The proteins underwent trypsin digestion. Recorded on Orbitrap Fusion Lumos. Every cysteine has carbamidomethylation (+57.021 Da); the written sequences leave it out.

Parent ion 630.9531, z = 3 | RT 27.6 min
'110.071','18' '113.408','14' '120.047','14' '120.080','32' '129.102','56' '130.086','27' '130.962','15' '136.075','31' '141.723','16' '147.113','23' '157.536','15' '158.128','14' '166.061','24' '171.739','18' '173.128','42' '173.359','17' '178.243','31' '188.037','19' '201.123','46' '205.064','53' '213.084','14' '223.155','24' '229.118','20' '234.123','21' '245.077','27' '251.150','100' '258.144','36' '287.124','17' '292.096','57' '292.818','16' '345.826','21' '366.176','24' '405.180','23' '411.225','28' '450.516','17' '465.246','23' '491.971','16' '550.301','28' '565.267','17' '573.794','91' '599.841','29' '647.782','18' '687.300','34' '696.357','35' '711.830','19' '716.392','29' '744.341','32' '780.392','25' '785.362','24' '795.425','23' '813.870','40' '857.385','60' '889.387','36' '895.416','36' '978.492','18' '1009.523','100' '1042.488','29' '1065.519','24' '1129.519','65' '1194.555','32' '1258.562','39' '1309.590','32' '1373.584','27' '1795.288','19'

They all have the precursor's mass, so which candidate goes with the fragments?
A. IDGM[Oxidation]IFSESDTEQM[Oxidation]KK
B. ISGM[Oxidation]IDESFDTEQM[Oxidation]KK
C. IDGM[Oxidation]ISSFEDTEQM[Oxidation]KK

Best fit: B
How many b and y ions match? 6 for A, 14 for B and 7 for C.

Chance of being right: 0.99
What each peak is:
  1129.52 y9
  857.39 y15-CH4SO++
  292.10 int. SGM[Oxidation]
  129.10 y1-H2O
  201.12 b2
  173.13 a2
  1258.56 y10
  258.14 b3
  895.42 y7
  889.39 y15++
  687.30 y11++
  1194.56 y10-CH4SO
  120.08 immonium F
  1309.59 y11-CH4SO
  716.39 y6-CH4SO
  1042.49 y8
  550.30 y4
  1373.58 y11
  130.09 y1-NH3
  780.39 y6
  785.36 b8-CH4SO
  1065.52 y9-CH4SO
  405.18 b4
  147.11 y1
  978.49 y8-CH4SO
  565.27 y9++
Probable second peptide in the scan: LHDVVEGVTYK, 2+, precursor 630.33. Ions: b2 251.15, b3 366.18, y3 411.23, b4 465.25, y6 696.36, y7 795.43, y9 1009.52